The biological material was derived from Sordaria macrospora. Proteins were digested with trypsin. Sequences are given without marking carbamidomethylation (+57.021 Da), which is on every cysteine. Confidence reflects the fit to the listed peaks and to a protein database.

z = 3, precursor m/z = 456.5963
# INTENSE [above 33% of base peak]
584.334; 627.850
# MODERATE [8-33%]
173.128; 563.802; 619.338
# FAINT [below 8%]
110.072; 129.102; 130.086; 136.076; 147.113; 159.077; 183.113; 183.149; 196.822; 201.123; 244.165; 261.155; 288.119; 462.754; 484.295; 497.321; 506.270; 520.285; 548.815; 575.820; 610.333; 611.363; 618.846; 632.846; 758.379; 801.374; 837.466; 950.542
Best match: ISAELSRNPRPK (confidence 0.99)
PTMs: none
Calculated mass: 1366.7681 Da
Bonds covered: 8 of 11
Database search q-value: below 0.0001
Protein match: UBC core domain-containing protein (SMACR_03355, A0A8S8ZEU0)
Protein positions: 187-198
Observed mass: 1366.767 Da
Stretches of unproven order: L5-R7, P9-R10
Fragment ions: y1-H2O at 129.102 | y1-NH3 at 130.086 | y1 at 147.113 | internal-SA at 159.077 | a2 at 173.128 | b2-H2O at 183.113 | b2 at 201.123 | y2 at 244.165 | internal-SAE at 288.119 | y8++ at 484.295 | y4 at 497.321 | y9++ at 548.815 | y10-NH3++ at 575.820 | y10++ at 584.334 | y5 at 611.363 | y11-H2O++ at 618.846 | y11-NH3++ at 619.338 | y11++ at 627.850 | y7-NH3 at 837.466